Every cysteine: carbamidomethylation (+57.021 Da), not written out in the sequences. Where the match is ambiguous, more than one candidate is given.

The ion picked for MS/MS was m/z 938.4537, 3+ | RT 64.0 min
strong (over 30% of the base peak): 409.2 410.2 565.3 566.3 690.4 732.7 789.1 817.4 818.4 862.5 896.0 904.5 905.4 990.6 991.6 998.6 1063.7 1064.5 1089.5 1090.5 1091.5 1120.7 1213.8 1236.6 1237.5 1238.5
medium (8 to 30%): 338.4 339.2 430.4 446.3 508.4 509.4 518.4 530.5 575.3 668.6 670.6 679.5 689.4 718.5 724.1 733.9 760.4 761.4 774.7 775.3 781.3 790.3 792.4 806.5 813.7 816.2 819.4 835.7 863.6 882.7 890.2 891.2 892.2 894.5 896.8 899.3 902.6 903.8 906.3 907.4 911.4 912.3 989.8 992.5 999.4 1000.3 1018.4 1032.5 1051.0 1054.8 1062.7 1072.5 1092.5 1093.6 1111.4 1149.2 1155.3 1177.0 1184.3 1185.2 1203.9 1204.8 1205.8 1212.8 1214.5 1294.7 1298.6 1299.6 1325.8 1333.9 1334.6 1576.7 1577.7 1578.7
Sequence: AGPYGQIFRPDNFIFGQSGAGN(+0.98)NWAK [0.55]; AGPYGQIFRPDN(+0.98)FIFGQSGAGNNWAK [0.10]; AGPYGQIFRPDNFIFGQSGAGNN(+0.98)WAK [0.10]; AGPYGQ(+0.98)IFRPDNFIFGQSGAGNNWAK [0.05]; something unlisted [0.20]
Same sequence; the site is what is uncertain.
What each peak is (top candidate):
ion	m/z
b5	446.3
y4	518.4
y6	690.4
b13²⁺	732.7
y7	761.4
b14²⁺	789.1
y15²⁺ or a8	806.5
b8-NH3	817.4
y8	818.4
y8 isotope	819.4
b15²⁺	862.5
b16²⁺	891.2
y24³⁺	896.0
y9	905.4
y9 isotope	906.3
y18²⁺ or b9	990.6
b18²⁺	998.6
b20²⁺	1062.7
y11-H2O	1072.5
y11	1090.5
y11 isotope	1091.5
y20²⁺	1120.7
b23²⁺	1205.8
y12	1237.5
y12 isotope	1238.5
y23²⁺	1294.7
b24²⁺ or b12-H2O	1298.6

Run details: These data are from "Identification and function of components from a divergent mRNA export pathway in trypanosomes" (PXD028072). The material is from Trypanosoma cruzi Dm28c. Sample details: strain: Dm28c; treatment: pull-down bait TcSub2. Cleaved with trypsin. Data were collected on LTQ Orbitrap XL ETD. Fragment masses are of low resolution, good to about 0.5 m/z.